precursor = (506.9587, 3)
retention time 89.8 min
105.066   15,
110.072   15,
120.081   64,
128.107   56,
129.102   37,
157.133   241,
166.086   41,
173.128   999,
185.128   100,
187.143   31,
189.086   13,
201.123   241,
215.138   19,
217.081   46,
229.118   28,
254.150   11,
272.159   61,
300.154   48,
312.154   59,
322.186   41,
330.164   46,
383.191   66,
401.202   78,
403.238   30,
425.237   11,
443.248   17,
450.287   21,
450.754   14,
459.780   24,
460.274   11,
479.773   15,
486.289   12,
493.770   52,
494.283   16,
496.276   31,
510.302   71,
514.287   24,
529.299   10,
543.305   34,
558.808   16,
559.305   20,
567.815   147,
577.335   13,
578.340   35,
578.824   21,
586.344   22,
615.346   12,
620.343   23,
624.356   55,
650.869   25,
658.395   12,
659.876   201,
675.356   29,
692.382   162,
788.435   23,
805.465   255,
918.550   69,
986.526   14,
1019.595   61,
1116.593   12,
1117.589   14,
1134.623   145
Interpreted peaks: y1 at 166.086, y2 at 322.186, y4 at 578.340, y5 at 692.382, y6 at 805.465, y6^2 at 403.238, y7 at 918.550, y7^2 at 459.780, y8 at 1019.595, y8^2 at 510.302, y9 at 1134.623, y9^2 at 567.815, y10^2 at 624.356, y11^2 at 659.876, b2 at 201.123, b3 at 272.159, y5-NH3 at 675.356, y6-NH3 at 788.435, y9-NH3 at 1117.589, y9-H2O^2 at 558.808, y9-NH3^2 at 559.305, y10-H2O^2 at 615.346, y11-H2O^2 at 650.869, b3-H2O at 254.150, a2 at 173.128, IA-CO internal at 157.133, IA internal at 185.128, TI-CO internal at 187.143, DT-CO internal at 189.086, TI internal at 215.138, DT internal at 217.081, ID internal at 229.118, AID internal at 300.154, IDT-H2O internal at 312.154, IDT internal at 330.164, AIDT internal at 401.202, IDTI internal at 443.248, immonium F at 120.081
Call: SIAIDTIINQKRF - almost certain
Modifications: none
Elemental formula: C68H115N19O20
Monoisotopic mass: 1517.8566 Da
Explained intensity: 86%
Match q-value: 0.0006
Protein: ATP synthase F(1) complex subunit alpha, mitochondrial (ATP5F1A, P25705)
Protein positions: 220-232
Taxon: Homo sapiens
Peptide ends: one end was not made by the enzyme
Order taken from the database: S1-I2, Q10-K11

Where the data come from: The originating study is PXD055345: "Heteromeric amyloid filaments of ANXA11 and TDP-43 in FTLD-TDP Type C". The sample derives from Homo sapiens. Recorded for this sample: material: prefrontal cortex, sarkosyl-insoluble filament extract; clinical group: FTLD-TDP type C; extract: sarkosyl-insoluble, chymotrypsin digest; fraction: 5. Digest: chymotrypsin. Recorded with HCD fragmentation (instrument: Q Exactive Plus).